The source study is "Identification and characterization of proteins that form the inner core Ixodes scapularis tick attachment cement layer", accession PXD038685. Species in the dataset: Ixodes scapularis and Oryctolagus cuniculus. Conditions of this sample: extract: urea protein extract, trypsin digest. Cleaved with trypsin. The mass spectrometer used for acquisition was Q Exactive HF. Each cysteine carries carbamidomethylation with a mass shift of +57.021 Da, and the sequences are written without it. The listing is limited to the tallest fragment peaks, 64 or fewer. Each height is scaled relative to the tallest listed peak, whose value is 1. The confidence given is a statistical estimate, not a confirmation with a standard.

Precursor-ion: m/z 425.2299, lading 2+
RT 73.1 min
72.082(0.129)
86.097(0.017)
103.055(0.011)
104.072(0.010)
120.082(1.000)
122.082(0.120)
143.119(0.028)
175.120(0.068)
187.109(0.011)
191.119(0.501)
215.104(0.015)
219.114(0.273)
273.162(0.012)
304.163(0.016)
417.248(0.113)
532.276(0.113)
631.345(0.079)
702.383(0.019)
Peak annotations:
mz,ion
175.120,y1 +R
304.163,y2 +E
417.248,y3 +L
532.276,y4 +D
631.345,y5 +V
702.383,y6 +A
219.114,b2 +FA
191.119,a2
187.109,VD-CO internal
215.104,VD internal
72.082,imm V
86.097,imm L/I
120.082,imm F
Peptide call: FAVDLER
Conf.: 99%
PTMs: none
Elemental formula: C38H60N10O12
Calculated monoisotopic mass: 848.4392 Da
Mass error: +7.1 ppm
Share of listed intensity explained: 93%
Cleavages seen: 6 of 6
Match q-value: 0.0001
From protein: Heme lipoprotein, putative (IscW_ISCW021710, B7Q407)
Location: 867-873
Observed mass: 848.445 Da
Residues whose order the peaks leave open: none